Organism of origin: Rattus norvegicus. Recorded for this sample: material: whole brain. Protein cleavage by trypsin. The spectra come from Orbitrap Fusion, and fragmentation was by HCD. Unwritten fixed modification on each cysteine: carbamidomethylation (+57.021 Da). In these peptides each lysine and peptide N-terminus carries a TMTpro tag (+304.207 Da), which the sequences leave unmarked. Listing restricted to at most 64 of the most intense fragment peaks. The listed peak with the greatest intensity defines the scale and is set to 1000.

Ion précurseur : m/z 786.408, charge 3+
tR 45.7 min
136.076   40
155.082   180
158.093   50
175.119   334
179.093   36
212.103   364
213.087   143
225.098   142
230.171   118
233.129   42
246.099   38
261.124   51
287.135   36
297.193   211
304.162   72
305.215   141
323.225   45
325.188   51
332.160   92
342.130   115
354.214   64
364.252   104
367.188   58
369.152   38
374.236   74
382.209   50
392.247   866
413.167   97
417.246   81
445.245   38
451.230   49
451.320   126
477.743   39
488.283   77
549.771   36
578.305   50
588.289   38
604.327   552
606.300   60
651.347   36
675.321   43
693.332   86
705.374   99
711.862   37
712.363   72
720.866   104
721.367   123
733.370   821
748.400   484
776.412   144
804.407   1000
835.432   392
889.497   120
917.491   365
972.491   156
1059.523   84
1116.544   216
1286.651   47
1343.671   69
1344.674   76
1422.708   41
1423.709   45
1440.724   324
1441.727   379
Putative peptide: SPDEALPGGLGSHSPYALER (0.99)
PTMs: only the fixed ones
Monoisotopic mass: 2356.1984 Da
Bond coverage: 17 of 19
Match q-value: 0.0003
Protein's organism: Rattus norvegicus
Precursor neutral mass: 2356.202 Da
Fragment annotation: imm(Y) = 136.076 | int. PG = 155.082 | y1-NH3 = 158.093 | y1 = 175.119 | int. PGG = 212.103 | int. PD = 213.087 | int. SH = 225.098 | int. PY-CO = 233.129 | int. PY = 261.124 | y2-NH3 = 287.135 | y2 = 304.162 | whole tag = 305.215 | int. LPGG = 325.188 | int. PYA = 332.160 | int. PDE = 342.130 | a1 = 364.252 | int. GSHS = 369.152 | int. PGGLG = 382.209 | b1 = 392.247 | int. PDEA = 413.167 | y3 = 417.246 | int. PYAL = 445.245 | y8-H2O++ = 477.743 | y4 = 488.283 | y10-H2O++ = 549.771 | b3 = 604.327 | y5 = 651.347 | a4 = 705.374 | y14-H2O++ = 711.862 | y14++ = 720.866 | y14++ 13C = 721.367 | b4 = 733.370 | y6 = 748.400 | a5 = 776.412 | b5 = 804.407 | y7 = 835.432 | a6 = 889.497 | b6 = 917.491 | y8 = 972.491 | y9 = 1059.523 | y10 = 1116.544 | y12 = 1286.651 | y13 = 1343.671 | y13 13C = 1344.674 | y14-H2O = 1422.708 | y14-NH3 = 1423.709 | y14 = 1440.724 | y14 13C = 1441.727